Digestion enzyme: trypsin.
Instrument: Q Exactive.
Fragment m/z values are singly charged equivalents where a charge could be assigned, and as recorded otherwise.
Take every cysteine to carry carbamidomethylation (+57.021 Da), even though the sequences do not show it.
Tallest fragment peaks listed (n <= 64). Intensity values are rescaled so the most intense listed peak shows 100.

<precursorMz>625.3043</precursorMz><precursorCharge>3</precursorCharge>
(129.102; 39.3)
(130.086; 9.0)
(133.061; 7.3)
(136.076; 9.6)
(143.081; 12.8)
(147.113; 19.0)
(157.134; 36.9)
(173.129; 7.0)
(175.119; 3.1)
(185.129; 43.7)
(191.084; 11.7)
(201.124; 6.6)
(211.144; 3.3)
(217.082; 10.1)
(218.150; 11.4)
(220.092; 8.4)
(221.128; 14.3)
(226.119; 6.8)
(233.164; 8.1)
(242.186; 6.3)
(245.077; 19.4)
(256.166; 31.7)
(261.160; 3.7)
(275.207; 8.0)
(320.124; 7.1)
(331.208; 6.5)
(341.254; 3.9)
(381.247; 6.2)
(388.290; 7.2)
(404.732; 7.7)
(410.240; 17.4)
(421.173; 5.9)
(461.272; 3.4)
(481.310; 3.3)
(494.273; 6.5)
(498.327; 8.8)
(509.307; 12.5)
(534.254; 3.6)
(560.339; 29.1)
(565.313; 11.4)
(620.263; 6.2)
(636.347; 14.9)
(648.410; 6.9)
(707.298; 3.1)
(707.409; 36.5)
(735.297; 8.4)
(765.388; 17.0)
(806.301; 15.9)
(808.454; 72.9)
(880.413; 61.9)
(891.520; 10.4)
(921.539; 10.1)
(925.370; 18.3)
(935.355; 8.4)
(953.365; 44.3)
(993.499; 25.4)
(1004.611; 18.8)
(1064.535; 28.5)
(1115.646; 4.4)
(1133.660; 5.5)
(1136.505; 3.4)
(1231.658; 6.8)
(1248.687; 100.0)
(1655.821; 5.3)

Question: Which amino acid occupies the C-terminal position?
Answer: The residue is lysine (K).

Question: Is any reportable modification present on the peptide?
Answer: No, none to report.

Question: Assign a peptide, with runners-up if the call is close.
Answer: SMDKDGDGFITFGDLKK, 99%

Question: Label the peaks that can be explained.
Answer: {"129.102": "y1-H2O", "130.086": "y1-NH3", "147.113": "y1", "191.084": "a2", "275.207": "y2", "320.124": "DGF internal", "388.290": "y3", "404.732": "y7++", "421.173": "TFGD internal", "461.272": "y8++", "560.339": "y5", "707.409": "y6", "735.297": "b14-NH3++", "806.301": "b8", "808.454": "y7", "921.539": "y8", "925.370": "a9", "935.355": "b9-H2O", "953.365": "b9", "1655.821": "y15"}

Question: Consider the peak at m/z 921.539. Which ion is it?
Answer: m/z 921.539 is labelled y8, which refers to the last 8 residues (ITFGDLKK), charge 1+.